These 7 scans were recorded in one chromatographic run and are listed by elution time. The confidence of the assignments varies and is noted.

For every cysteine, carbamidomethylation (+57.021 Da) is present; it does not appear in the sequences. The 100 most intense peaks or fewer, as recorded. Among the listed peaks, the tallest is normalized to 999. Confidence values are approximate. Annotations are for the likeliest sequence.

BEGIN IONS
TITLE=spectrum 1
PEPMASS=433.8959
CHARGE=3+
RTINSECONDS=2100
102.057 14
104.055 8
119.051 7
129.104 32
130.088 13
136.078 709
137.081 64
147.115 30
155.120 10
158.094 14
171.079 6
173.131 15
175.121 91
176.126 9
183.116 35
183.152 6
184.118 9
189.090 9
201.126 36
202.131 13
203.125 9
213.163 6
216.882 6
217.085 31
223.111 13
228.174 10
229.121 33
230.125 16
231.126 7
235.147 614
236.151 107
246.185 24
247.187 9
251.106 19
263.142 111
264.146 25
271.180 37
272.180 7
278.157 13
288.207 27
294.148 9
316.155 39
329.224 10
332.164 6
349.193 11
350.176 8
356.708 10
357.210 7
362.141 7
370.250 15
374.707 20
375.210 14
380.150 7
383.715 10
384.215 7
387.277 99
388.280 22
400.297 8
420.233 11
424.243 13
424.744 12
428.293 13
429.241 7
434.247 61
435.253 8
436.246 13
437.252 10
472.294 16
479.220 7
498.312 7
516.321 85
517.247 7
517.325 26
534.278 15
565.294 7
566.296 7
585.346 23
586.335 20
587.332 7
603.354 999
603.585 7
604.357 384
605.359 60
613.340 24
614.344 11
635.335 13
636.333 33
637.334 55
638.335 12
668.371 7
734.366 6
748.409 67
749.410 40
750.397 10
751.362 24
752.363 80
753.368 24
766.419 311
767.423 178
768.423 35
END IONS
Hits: no reliable match

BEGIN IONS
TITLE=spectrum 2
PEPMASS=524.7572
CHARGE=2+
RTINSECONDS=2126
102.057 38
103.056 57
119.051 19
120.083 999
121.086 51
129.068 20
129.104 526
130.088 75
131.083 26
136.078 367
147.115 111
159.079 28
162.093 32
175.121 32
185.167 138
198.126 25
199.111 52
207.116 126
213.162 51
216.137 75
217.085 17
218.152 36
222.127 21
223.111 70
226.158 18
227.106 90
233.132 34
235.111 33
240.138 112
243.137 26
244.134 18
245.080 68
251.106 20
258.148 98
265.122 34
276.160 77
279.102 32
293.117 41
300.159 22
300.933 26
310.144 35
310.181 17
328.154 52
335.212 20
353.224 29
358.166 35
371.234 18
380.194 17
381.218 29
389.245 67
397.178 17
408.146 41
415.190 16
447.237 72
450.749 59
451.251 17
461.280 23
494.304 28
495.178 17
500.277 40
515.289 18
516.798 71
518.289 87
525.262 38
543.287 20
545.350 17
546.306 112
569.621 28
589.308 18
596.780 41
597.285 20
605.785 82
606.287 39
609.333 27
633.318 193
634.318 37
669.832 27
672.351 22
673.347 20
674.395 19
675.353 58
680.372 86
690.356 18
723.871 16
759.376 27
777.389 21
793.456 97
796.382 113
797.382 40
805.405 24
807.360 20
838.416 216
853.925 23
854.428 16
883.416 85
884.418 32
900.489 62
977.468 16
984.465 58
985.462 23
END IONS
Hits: no confident match

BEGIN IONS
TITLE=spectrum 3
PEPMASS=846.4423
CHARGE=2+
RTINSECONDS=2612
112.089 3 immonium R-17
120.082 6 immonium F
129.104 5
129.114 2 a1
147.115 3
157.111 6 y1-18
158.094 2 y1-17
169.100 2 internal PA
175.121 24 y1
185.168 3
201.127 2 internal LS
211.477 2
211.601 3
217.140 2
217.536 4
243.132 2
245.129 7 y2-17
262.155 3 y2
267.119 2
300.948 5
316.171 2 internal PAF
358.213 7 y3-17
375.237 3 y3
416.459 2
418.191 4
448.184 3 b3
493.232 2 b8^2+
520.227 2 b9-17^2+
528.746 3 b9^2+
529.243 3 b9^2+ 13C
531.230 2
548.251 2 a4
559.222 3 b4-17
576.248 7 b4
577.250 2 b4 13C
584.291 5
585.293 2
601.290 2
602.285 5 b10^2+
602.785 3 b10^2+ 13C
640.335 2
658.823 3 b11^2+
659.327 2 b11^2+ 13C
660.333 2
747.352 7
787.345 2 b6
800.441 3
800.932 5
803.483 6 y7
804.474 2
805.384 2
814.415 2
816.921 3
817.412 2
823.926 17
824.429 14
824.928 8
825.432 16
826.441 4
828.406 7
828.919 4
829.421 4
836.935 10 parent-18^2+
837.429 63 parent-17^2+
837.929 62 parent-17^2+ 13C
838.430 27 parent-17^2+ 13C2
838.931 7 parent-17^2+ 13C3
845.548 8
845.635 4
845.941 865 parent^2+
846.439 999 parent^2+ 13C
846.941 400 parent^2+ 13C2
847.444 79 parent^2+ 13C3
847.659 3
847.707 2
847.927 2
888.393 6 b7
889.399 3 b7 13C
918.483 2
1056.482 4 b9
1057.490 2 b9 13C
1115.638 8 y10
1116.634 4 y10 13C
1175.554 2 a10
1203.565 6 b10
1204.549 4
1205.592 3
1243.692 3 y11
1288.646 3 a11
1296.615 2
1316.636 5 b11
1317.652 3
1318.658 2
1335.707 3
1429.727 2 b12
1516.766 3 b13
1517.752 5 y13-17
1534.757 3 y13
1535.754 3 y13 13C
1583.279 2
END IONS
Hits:
  RMCQPNTPAFILSR isolated at M+1 (prob. 99%)
Theoretical neutral mass: 1689.8443 Da

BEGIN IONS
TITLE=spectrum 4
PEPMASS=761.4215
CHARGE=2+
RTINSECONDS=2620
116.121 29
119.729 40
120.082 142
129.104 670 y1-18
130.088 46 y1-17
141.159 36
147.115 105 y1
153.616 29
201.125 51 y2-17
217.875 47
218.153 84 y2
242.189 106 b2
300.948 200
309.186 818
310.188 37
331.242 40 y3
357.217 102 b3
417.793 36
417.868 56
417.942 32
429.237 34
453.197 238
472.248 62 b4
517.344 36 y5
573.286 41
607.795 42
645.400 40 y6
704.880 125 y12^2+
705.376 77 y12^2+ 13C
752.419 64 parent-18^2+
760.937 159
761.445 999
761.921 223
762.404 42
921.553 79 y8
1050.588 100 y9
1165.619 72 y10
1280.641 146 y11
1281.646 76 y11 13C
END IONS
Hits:
  LKDN(+0.98)EYIQSVLAK (prob. 99%)
Theoretical neutral mass: 1520.8086 Da | Precursor error: +13.0 ppm

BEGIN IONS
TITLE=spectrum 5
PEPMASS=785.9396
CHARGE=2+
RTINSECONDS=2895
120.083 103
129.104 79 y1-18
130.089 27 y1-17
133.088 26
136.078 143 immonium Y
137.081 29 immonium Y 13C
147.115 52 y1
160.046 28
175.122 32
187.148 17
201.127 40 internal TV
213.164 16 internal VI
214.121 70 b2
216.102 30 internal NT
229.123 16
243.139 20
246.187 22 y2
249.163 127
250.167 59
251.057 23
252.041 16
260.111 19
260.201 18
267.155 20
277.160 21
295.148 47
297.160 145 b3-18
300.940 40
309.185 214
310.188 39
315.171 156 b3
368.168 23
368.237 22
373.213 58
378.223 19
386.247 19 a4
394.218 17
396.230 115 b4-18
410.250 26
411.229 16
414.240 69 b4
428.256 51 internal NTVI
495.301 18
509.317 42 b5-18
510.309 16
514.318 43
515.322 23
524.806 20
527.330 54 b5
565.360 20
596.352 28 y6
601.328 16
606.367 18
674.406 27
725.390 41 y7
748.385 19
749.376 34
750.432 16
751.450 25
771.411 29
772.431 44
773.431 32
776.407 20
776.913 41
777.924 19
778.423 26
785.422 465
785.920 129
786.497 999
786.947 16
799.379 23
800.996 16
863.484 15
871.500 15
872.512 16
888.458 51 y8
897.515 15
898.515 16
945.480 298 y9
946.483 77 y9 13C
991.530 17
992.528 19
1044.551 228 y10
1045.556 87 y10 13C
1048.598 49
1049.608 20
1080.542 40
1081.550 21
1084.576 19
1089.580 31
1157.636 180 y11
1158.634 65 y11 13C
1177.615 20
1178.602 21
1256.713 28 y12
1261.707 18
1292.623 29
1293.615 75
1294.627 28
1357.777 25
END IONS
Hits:
  VNTVIVGYEN(-17.03)GPVVK (prob. 70%)
  other (prob. 30%)

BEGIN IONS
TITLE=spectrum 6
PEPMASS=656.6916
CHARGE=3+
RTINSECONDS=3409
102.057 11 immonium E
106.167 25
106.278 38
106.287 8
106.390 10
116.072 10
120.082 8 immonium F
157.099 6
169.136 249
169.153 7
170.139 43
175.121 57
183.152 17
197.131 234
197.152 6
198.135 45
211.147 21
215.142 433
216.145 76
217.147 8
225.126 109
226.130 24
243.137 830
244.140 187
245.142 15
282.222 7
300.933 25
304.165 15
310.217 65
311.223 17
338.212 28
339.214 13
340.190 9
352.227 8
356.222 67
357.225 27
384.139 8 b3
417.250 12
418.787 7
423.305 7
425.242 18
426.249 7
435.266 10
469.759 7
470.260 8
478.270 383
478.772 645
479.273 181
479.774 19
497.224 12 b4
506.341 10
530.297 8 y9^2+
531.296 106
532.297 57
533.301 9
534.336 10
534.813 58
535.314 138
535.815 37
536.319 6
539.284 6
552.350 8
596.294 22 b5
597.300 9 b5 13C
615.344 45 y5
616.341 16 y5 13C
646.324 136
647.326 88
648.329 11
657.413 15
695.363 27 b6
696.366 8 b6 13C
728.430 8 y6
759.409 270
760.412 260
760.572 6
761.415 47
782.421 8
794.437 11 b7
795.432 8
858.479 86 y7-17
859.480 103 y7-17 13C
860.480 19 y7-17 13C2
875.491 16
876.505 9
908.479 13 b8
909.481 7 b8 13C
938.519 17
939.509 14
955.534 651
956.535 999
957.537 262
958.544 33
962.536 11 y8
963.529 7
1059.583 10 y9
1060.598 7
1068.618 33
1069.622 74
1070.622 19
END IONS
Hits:
  MDHLVVVNPSFIPELEK isolated at M+1 (prob. 90%)
Theoretical neutral mass: 1966.0234 Da

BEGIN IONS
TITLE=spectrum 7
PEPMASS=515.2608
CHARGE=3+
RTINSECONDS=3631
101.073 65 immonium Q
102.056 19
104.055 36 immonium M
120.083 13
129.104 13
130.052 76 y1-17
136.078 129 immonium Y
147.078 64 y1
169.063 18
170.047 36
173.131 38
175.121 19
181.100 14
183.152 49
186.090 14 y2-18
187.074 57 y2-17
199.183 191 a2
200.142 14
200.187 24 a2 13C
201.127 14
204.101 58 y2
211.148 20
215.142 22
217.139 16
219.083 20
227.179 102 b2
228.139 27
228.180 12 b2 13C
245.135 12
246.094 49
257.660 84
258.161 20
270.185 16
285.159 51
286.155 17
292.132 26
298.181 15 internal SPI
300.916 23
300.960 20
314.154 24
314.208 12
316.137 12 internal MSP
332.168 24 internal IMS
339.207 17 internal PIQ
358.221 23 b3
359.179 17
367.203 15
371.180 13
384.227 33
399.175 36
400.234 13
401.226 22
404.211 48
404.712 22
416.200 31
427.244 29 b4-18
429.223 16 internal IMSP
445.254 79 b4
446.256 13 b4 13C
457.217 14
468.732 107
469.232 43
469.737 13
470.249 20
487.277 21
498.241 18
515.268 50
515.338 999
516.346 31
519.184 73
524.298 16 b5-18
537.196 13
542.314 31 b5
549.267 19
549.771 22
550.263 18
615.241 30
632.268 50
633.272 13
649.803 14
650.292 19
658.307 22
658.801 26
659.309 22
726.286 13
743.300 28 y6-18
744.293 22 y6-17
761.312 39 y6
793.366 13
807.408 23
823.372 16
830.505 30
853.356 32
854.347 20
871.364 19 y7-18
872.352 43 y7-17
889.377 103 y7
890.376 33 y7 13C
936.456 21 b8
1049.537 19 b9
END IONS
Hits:
  IIMSPIQELYQGQ, carrying an aluminium ion in place of three protons (+23.958 Da) at an undetermined site (prob. 90%)

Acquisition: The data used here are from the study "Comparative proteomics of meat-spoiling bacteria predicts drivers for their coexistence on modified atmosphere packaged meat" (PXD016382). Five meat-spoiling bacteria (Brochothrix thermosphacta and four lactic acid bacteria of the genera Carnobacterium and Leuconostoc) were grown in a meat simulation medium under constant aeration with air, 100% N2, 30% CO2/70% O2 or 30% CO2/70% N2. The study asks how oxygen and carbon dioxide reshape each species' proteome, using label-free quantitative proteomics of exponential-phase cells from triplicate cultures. Sample details: material: bacterial cells; medium: meat simulation medium; time: exponential growth phase. Proteins were cut into peptides with trypsin. Precursors were fragmented using HCD; instrument: Q Exactive HF-X.